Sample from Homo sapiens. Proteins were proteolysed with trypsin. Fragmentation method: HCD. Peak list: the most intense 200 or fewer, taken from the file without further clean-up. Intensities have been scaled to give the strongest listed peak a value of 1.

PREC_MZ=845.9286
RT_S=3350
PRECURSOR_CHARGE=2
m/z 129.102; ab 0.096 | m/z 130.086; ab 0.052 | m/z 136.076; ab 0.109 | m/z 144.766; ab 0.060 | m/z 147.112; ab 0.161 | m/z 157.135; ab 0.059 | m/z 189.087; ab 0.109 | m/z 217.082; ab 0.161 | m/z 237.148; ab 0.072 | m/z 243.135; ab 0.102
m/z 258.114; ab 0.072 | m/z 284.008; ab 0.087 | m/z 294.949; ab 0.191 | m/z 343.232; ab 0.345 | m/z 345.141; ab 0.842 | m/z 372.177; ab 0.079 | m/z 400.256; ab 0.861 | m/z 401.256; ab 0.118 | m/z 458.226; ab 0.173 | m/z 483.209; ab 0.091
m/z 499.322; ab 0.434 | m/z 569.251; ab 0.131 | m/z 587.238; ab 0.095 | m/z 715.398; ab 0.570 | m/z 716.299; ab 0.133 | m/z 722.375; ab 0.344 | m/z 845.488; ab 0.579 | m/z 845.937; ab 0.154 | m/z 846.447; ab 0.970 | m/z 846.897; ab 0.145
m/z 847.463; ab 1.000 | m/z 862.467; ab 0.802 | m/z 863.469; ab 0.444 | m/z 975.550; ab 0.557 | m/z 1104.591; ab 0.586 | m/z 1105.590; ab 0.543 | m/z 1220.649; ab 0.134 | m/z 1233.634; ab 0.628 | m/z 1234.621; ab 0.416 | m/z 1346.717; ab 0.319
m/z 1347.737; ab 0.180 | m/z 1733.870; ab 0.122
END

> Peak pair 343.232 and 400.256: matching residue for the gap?
Measured gap 57.024 versus residue mass 57.021: a match to glycine (G).

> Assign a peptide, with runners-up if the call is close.
SEQLEELFSQ(+0.98)VGPVK
Probability correct: 0.99

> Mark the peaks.
129.102 = y1-H2O, 130.086 = y1-NH3, 147.112 = y1, 189.087 = a2, 217.082 = b2, 243.135 = LE internal, 343.232 = y3, 345.141 = b3, 372.177 = LEE internal, 400.256 = y4, 401.256 = y4 iso1, 458.226 = b4, 499.322 = y5, 569.251 = b5-H2O, 715.398 = y7, 862.467 = y8, 863.469 = y8 iso1, 975.550 = y9, 1104.591 = y10, 1105.590 = y10 iso1, 1233.634 = y11, 1346.717 = y12

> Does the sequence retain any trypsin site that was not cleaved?
It has none.

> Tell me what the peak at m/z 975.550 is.
The signal at m/z 975.550 is annotated y9: the last 9 residues (LFSQVGPVK), charge 1+.